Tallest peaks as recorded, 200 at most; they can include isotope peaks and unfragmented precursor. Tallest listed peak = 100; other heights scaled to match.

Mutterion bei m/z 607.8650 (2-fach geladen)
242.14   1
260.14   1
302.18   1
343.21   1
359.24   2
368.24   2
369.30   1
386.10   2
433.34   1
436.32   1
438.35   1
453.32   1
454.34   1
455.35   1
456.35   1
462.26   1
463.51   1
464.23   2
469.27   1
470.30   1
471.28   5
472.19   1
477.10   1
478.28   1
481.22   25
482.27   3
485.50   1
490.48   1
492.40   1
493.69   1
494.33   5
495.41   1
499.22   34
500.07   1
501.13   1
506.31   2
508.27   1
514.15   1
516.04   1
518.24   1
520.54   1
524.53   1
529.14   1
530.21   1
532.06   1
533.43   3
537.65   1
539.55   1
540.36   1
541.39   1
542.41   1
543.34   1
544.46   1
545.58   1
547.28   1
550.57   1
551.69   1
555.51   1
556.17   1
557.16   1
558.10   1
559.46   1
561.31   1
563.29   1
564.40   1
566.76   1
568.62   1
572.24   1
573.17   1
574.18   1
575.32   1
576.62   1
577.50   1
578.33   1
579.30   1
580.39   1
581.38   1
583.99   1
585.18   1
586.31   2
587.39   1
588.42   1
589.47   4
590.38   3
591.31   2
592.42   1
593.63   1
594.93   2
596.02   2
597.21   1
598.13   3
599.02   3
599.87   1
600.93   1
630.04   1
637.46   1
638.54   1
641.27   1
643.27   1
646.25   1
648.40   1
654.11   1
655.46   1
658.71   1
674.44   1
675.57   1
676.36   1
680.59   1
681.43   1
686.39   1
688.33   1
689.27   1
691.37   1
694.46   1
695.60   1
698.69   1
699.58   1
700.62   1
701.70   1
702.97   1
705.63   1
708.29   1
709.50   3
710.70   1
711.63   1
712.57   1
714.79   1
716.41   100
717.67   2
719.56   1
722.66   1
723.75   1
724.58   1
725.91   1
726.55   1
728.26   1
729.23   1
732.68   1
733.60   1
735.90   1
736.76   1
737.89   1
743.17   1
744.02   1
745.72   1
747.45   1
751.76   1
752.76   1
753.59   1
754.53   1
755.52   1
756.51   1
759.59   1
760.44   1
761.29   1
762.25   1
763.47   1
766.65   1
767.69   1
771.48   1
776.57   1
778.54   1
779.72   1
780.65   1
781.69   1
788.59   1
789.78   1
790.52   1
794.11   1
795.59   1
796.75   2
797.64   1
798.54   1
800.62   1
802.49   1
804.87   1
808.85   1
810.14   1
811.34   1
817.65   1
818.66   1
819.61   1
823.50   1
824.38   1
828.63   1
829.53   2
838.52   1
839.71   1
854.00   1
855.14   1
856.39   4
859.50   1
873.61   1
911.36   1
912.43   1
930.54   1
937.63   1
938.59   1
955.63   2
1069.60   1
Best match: GLNTIPLFVQL
Conf.: 0.99
Lower-ranked matches: none found
Mass error: +6.9 ppm; Matched intensity: 55%; Bond coverage: 3 of 10; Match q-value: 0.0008; Specificity: one end was not made by the enzyme; Residues the ladder does not order: G1-I5, P6-L7, V9-L11
Peaks accounted for:
471.28: a5
481.22: b5-H2O
499.22: b5
500.07: b5 M+1
506.31: y4
599.02: parent-H2O²⁺
709.50: b7
716.41: y6
856.39: b8

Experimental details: Organism: Homo sapiens. The sample: strain: HEK293T; material: cells, streptavidin pull-down of biotinylated proteins; genotype: BioID-CTNNB1 fusion, transient; treatment: biotin; dose: 50 µM biotin; time: 18 h biotin labelling; medium: DMEM with 10% fetal bovine serum. Proteins were proteolysed with trypsin. The measurements used LTQ Orbitrap Velos as the mass spectrometer and CID for fragmentation. Fragment tolerance: 0.5 m/z.